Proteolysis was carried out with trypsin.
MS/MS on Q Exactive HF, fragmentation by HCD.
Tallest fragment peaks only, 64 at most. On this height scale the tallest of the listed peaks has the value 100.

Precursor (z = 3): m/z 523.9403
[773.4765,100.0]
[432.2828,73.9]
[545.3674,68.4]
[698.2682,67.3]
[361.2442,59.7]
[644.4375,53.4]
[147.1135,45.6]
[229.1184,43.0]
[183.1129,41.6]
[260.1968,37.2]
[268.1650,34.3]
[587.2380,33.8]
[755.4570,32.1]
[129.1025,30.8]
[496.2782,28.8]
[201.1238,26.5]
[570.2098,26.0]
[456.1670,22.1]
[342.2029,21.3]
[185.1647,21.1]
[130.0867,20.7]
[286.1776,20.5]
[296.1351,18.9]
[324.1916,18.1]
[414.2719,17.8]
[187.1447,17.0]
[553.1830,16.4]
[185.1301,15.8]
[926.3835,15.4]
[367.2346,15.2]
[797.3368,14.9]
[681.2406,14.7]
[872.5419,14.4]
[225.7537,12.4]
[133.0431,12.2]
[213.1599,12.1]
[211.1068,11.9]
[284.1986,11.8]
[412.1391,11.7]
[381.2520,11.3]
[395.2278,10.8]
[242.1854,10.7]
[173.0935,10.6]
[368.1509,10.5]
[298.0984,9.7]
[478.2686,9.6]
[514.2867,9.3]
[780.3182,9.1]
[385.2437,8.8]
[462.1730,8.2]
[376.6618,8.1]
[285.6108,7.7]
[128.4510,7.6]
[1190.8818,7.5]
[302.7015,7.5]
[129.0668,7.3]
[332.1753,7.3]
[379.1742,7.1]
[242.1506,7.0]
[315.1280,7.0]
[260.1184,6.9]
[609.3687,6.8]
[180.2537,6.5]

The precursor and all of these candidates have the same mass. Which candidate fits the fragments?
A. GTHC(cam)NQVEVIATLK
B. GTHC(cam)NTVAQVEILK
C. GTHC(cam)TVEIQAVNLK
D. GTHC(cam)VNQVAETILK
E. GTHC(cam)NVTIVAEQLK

Answer: A

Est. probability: 99%
Annotated peaks:
129.1025 y1-H2O
130.0867 y1-NH3
133.0431 C(cam) immonium
147.1135 y1
173.0935 AT internal
185.1301 IA internal
185.1647 VI-CO internal
201.1238 VE-CO internal
211.1068 VE-H2O internal
213.1599 VI internal
229.1184 VE internal
242.1854 y2-H2O
260.1968 y2
268.1650 IAT-H2O internal
284.1986 VIA internal
285.6108 b5^2
286.1776 IAT internal
296.1351 b3
298.0984 HC(cam) internal
324.1916 EVI-H2O internal
342.2029 EVI internal
361.2442 y3
385.2437 VIAT internal
412.1391 HC(cam)N internal
414.2719 y4-H2O
432.2828 y4
456.1670 b4
545.3674 y5
553.1830 b5-NH3
570.2098 b5
644.4375 y6
681.2406 b6-NH3
698.2682 b6
773.4765 y7
780.3182 b7-NH3
797.3368 b7
872.5419 y8
926.3835 b8